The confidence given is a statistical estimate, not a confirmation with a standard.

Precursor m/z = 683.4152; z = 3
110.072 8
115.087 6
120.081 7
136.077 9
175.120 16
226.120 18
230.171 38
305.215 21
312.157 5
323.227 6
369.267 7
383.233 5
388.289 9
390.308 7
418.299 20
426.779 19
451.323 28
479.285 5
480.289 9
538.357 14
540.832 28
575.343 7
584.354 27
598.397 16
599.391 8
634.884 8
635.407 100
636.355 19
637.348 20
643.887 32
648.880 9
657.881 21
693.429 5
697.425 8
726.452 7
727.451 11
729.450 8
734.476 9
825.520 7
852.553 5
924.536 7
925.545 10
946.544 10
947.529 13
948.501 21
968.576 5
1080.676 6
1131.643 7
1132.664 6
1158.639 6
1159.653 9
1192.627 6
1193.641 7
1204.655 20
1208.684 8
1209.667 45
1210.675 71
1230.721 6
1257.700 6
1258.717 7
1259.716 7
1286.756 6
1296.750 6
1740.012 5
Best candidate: (+304.21)-K(+304.21)DIDSFVPSK(+304.21) - high
Cleavages seen: 8 of 9; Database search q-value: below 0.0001; From protein: Dihydrolipoyllysine-residue acetyltransferase component of pyruvate dehydrogenase complex, mitochondrial (Dlat, Q8BMF4); Residues whose order the peaks leave open: I3-D4
Fragment assignments: 120.081: Imm-F; 305.215: whole tag; 369.267: b1++; 426.779: b2++; 451.323: y1+; 538.357: y2+; 540.832: b4++; 575.343: b5-H2O++; 584.354: b5++; 635.407: y3+; 648.880: b6-H2O++; 657.881: b6++; 734.476: y4+; 852.553: b2+; 968.576: y6+; 1080.676: b4+; 1296.750: b6-H2O+

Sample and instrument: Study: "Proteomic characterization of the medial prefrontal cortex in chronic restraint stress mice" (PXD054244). Species sampled: Mus musculus. Experimental condition: material: medial prefrontal cortex. The proteins underwent trypsin digestion. Mass spectrometer: Orbitrap Fusion Lumos.